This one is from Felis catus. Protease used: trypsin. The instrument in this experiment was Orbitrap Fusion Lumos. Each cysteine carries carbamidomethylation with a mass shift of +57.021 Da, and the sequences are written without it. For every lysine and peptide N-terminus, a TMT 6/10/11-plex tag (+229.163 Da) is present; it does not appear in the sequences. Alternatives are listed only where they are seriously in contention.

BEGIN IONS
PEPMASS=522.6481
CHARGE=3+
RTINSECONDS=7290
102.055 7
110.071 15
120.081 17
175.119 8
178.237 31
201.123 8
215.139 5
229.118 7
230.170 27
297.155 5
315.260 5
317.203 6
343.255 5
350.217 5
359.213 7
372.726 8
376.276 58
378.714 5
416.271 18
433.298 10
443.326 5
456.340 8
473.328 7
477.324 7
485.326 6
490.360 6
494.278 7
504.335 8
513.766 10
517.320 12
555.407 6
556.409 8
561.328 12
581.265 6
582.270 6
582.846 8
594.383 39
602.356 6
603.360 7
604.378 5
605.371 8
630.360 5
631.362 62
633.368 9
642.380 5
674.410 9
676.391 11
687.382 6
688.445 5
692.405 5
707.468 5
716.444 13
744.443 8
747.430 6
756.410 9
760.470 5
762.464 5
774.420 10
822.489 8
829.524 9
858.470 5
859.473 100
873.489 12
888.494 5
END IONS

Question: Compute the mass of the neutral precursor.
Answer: With 1.00728 as the proton mass, (m/z − 1.00728) × 3 = 1564.922 Da.

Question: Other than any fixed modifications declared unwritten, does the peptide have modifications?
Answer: No, none.

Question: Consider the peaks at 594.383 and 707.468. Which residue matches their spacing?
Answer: Observed 113.085, residue mass 113.084, matched to leucine or isoleucine (L/I).

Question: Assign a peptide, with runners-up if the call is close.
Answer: SVTNLDLAFK
Posterior probability: 0.99
Other candidates: none

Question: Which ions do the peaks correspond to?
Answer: 120.08 (Imm-F) | 201.12 (int(VT)) | 229.12 (int(LD)) | 230.17 (cleaved tag) | 317.20 (b1) | 376.28 (y1) | 416.27 (b2) | 517.32 (b3) | 594.38 (y3) | 631.36 (b4) | 707.47 (y4) | 744.44 (b5) | 822.49 (y5) | 859.47 (b6)

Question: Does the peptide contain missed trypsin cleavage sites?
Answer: Zero missed sites.